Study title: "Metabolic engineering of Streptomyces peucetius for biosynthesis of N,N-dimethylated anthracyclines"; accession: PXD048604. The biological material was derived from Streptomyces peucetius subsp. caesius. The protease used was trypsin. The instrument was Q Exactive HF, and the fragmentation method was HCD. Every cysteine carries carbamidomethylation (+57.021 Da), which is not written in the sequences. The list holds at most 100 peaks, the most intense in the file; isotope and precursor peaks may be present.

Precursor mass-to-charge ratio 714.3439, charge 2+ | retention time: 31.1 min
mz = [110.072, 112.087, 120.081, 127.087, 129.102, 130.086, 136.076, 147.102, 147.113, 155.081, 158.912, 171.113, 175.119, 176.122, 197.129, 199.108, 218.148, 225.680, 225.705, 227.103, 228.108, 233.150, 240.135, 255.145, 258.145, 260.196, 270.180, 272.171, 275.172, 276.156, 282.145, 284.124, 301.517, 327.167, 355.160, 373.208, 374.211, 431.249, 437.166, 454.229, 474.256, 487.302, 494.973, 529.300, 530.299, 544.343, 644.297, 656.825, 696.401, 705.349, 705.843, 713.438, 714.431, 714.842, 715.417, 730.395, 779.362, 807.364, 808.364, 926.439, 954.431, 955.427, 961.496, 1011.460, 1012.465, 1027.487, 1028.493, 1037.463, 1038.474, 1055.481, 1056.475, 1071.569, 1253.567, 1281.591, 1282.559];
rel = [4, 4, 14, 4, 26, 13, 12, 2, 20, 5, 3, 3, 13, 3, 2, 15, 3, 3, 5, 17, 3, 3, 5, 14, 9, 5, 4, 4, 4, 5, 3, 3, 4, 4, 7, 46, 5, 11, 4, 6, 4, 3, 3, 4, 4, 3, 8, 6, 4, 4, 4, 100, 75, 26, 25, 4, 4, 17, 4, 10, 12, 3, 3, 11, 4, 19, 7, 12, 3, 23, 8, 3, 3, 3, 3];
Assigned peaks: 147.113 y1 +K; 276.156 y2 +E; 373.208 y3 +P; 474.256 y4 +T; 656.825 y11++; 644.297 b6; 807.364 b7 +Y; 954.431 b8 +F; 1055.481 b9 +T; 129.102 y1-H2O; 130.086 y1-NH3; 258.145 y2-H2O; 1037.463 b9-H2O; 926.439 a8; 1027.487 a9; 171.113 int. TP-CO; 199.108 int. TP; 227.103 int. PE; 112.087 imm. R-NH3; 120.081 imm. F; 136.076 imm. Y; 228.108 int. PE isotope; 374.211 y3 isotope; 808.364 b7 isotope; 955.427 b8 isotope; 1028.493 a9 isotope; 1038.474 b9-H2O isotope; 1056.475 b9 isotope
Candidate peptides:
* DRESGVYFTPEK | 99%
Formula: C63H94N16O22; Theoretical neutral mass: 1426.6729 Da; Precursor mass error: +0.3 ppm; Bond coverage: 7 of 11